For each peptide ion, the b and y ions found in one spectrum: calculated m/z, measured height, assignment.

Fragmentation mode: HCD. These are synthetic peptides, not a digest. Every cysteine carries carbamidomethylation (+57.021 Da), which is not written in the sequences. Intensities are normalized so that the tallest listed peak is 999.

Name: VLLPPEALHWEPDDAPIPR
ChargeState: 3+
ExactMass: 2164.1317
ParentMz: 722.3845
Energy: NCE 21
m/z (Th)	INTENSITY	Ion
175.119	6	y1
213.160	401	b2
326.244	173	b3
423.297	11	b4
440.730	46	y8(2+)
482.309	11	y4
553.346	38	y5
598.291	5	y10(2+)
643.351	5	b11(2+)
668.373	12	y6
723.362	444	y12(2+)
758.881	7	y13(2+)
842.422	6	b15(2+)
871.928	161	y15(2+)
880.452	42	y8
920.455	999	y16(2+)
976.997	263	y17(2+)
1009.495	16	y9
1033.539	19	y18(2+)
1195.574	6	y10
1332.633	7	y11
$$$$

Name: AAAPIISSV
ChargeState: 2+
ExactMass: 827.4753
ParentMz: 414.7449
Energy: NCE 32
m/z (Th)	INTENSITY	Ion
118.086	986	y1
143.081	879	b2
205.118	999	y2
214.119	217	b3
292.150	201	y3
311.171	350	b4
424.255	601	b5
537.340	115	b6
615.371	66	y6
$$$$

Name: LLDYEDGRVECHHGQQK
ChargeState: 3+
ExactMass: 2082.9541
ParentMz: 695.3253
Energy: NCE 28
m/z (Th)	INTENSITY	Ion
147.113	99	y1
227.175	229	b2
275.171	39	y2
342.202	145	b3
460.251	88	y4
597.310	92	y5
634.308	37	b5
668.320	243	y11(2+)
725.834	93	y12(2+)
734.369	39	y6
790.355	203	y13(2+)
871.887	257	y14(2+)
929.400	999	y15(2+)
985.942	243	y16(2+)
$$$$

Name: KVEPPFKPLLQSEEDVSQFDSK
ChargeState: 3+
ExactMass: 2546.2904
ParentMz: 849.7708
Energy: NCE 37
m/z (Th)	INTENSITY	Ion
147.113	294	y1
228.171	206	b2
234.145	999	y2
349.172	488	y3
357.213	623	b3
454.266	59	b4
496.240	586	y4
551.319	30	b5
624.299	200	y5
698.387	182	b6
711.331	829	y6
810.399	350	y7
826.482	105	b7
861.415	40	y15(2+)
869.457	39	b15(2+)
925.426	328	y8
1047.523	49	y18(2+)
1054.469	215	y9
1096.050	185	y19(2+)
1149.703	69	b10
1183.511	120	y10
1270.543	325	y11
1398.602	90	y12
1511.686	88	y13
1721.823	219	y15
$$$$

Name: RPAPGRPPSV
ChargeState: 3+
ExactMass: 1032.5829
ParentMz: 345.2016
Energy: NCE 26
m/z (Th)	INTENSITY	Ion
118.086	261	y1
254.161	350	b2
302.171	40	y3
318.190	285	b6(2+)
325.198	451	b3
355.203	246	y7(2+)
366.717	482	b7(2+)
399.224	74	y4
415.243	59	b8(2+)
458.759	999	b9(2+)
479.272	43	b5
555.325	24	y5
612.346	287	y6
635.374	21	b6
709.399	149	y7
732.426	32	b7
$$$$

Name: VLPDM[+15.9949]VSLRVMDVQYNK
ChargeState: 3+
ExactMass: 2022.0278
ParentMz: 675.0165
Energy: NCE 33
m/z (Th)	INTENSITY	Ion
147.113	999	y1
213.160	694	b2
261.156	929	y2
424.219	700	y3
552.278	230	y4
633.337	193	y10(2+)
651.346	658	y5
671.343	247	b6
676.853	457	y11(2+)
726.387	413	y12(2+)
766.373	120	y6
799.905	499	y13(2+)
800.415	413	b14(2+)
857.419	781	y14(2+)
905.945	869	y15(2+)
996.482	132	y8
1126.629	112	b10
$$$$

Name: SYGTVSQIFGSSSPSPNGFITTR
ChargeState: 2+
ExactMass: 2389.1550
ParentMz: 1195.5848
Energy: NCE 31
m/z (Th)	INTENSITY	Ion
175.119	145	y1
251.103	127	b2
276.167	124	y2
308.124	68	b3
377.214	262	y3
409.172	175	b4
490.298	96	y4
694.388	156	y6
836.415	120	b8
905.484	279	y8
1089.569	944	y10
1176.601	445	y11
1263.633	355	y12
1350.665	345	y13
1407.686	802	y14
1554.755	999	y15
1667.839	362	y16
1882.929	198	y18
$$$$

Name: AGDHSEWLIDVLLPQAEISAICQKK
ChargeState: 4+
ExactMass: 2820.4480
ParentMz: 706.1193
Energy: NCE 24
m/z (Th)	INTENSITY	Ion
147.113	17	y1
275.208	6	y2
392.156	18	b7(2+)
448.698	105	b8(2+)
458.247	65	y12(3+)
495.941	27	y13(3+)
505.241	71	b9(2+)
562.754	277	b10(2+)
566.659	15	y15(3+)
597.226	13	b6
605.001	7	y16(3+)
612.288	177	b11(2+)
638.340	22	y11(2+)
642.696	8	y17(3+)
668.830	93	b12(2+)
686.866	999	y12(2+)
725.372	12	b13(2+)
743.408	384	y13(2+)
747.418	17	y6
783.306	78	b7
799.950	324	y14(2+)
814.442	15	y21(3+)
834.450	23	y7
849.485	99	y15(2+)
873.446	12	b16(2+)
896.390	242	b8
906.998	312	y16(2+)
917.478	19	y24(3+)
947.534	13	y8
963.540	53	y17(2+)
1009.474	57	b9
1124.501	78	b10
1223.569	48	b11
1336.653	19	b12
1372.725	27	y12
$$$$

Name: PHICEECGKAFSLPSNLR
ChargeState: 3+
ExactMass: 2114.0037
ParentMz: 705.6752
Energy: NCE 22
m/z (Th)	INTENSITY	Ion
235.119	420	b2
556.237	234	b9(2+)
586.331	566	y5
591.755	258	b10(2+)
665.289	306	b11(2+)
675.353	85	y12(2+)
765.347	598	b13(2+)
766.319	84	b6
786.447	322	y7
884.411	459	y15(2+)
933.515	249	y8
940.953	999	y16(2+)
1004.552	307	y9
1009.483	107	y17(2+)
1182.503	109	b10
$$$$

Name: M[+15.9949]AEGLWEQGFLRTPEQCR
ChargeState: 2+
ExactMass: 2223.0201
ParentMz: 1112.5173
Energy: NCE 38
m/z (Th)	INTENSITY	Ion
175.119	636	y1
219.080	167	b2
335.150	222	y2
463.208	510	y3
632.317	254	y10(2+)
689.304	999	y5
696.346	417	y11(2+)
790.351	447	y6
938.960	630	y15(2+)
1039.000	756	y17(2+)
$$$$

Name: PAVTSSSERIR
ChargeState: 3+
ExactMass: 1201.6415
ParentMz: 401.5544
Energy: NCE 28
m/z (Th)	INTENSITY	Ion
169.097	179	b2
175.119	35	y1
222.656	15	y3(2+)
268.166	23	b3
288.203	5	y2
369.213	5	b4
374.209	12	y6(2+)
417.725	57	y7(2+)
444.304	10	y3
456.245	5	b5
458.230	6	b9(2+)
468.249	353	y8(2+)
517.783	780	y9(2+)
553.302	999	y10(2+)
747.411	5	y6
834.443	9	y7
935.490	7	y8
$$$$

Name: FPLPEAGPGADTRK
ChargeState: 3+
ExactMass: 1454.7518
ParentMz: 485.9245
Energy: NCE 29
m/z (Th)	INTENSITY	Ion
147.113	19	y1
202.634	15	y3(2+)
245.128	139	b2
260.148	4	y4(2+)
295.666	20	y5(2+)
303.214	4	y2
358.213	51	b3
372.704	180	y7(2+)
401.214	62	y8(2+)
404.262	111	y3
436.733	53	y9(2+)
455.265	5	b4
501.254	49	y10(2+)
519.289	69	y4
549.781	999	y11(2+)
584.308	39	b5
590.326	48	y5
606.323	247	y12(2+)
647.347	142	y6
654.849	101	y13(2+)
655.345	66	b6
712.366	105	b7
744.400	100	y7
801.421	67	y8
866.441	26	b9
872.458	78	y9
1001.501	19	y10
1098.554	31	y11
$$$$